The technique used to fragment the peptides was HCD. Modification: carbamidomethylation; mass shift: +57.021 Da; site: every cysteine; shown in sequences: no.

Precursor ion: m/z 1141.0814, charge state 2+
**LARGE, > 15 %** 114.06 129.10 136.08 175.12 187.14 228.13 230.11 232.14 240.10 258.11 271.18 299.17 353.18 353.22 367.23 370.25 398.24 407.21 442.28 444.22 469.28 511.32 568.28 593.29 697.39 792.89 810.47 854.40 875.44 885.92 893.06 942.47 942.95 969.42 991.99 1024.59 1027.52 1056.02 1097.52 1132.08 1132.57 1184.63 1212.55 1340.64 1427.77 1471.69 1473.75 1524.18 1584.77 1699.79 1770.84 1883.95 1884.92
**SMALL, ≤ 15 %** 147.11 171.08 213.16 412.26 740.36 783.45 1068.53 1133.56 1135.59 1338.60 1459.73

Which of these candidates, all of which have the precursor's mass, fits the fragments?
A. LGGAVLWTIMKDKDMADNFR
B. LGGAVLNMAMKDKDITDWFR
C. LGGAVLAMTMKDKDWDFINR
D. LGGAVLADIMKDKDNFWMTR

Option: D; peptide: LGGAVLADIMKDKDNFWMTR. The counts of b and y ions that match are 15 for A, 12 for B, 13 for C and 27 for D.

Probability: 99%
Fragment annotation: 175.12 [y1 +R] | 407.21 [y3 +MT] | 593.29 [y4 +W] | 740.36 [y5 +F] | 854.40 [y6 +N] | 969.42 [y7 +D] | 1097.52 [y8 +K] | 1212.55 [y9 +D] | 1340.64 [y10 +K] | 1471.69 [y11 +M] | 1584.77 [y12 +I] | 792.89 [y12++] | 1699.79 [y13 +D] | 1770.84 [y14 +A] | 885.92 [y14++] | 942.47 [y15++ +L] | 991.99 [y16++ +V] | 1027.52 [y17++ +A] | 1056.02 [y18++ +G] | 228.13 [b3 +LGG] | 299.17 [b4 +A] | 398.24 [b5 +V] | 511.32 [b6 +L] | 697.39 [b8 +AD] | 810.47 [b9 +I] | 1184.63 [b12 +MKD] | 1427.77 [b14 +KD] | 271.18 [a4] | 370.25 [a5] | 1132.08 [parent-H2O++] | 1132.57 [parent-NH3++] | 213.16 [internal-VL]